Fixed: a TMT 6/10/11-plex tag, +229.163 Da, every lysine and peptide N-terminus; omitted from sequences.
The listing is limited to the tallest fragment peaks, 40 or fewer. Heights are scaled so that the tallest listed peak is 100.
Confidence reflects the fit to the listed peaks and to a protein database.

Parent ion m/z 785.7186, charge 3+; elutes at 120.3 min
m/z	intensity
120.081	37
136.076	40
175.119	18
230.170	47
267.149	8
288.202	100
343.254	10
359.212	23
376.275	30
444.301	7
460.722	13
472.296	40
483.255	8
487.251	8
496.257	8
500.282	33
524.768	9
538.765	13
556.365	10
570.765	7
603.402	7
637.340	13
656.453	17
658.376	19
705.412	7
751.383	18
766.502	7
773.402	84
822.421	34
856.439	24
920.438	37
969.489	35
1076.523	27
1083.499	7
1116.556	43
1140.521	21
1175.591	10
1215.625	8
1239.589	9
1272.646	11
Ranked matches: {"EIWDM(ox)YGVFFANHPDLR": 0.99}
Calculated mass: 2354.1357 Da; Explained intensity: 83%; Backbone bonds with an ion: 15 of 16; Source protein: NADH dehydrogenase [ubiquinone] iron-sulfur protein 3, mitochondrial (ND-30, Q9VZU4); Species: Drosophila melanogaster; Measured neutral mass: 2354.134 Da
Matched peaks:
175.119,y1+ +R
288.202,y2+ +L
500.282,y4+ +PD
637.340,y5+ +H
751.383,y6+ +N
822.421,y7+ +A
969.489,y8+ +F
1116.556,y9+ +F
1215.625,y10+ +V
1272.646,y11+ +G
359.212,b1+ +E
472.296,b2+ +I
658.376,b3+ +W
773.402,b4+ +D
920.438,b5+ +M(ox)
1083.499,b6+ +Y
1140.521,b7+ +G
1239.589,b8+ +V
483.255,y4-NH3+
856.439,b5-CH4SO+
1076.523,b7-CH4SO+
1175.591,b8-CH4SO+
444.301,a2+
120.081,imm F
136.076,imm Y
230.170,cleaved tag

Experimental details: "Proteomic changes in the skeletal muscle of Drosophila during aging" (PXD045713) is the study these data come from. The sample comes from Drosophila melanogaster. Recorded for this sample: run type: fraction series; strain: w1118; material: thorax (skeletal muscle), male; mixed conditions: age 1 week and 8 weeks; fraction: 6. Enzyme used for proteolysis: trypsin. Measured on Orbitrap Fusion (HCD).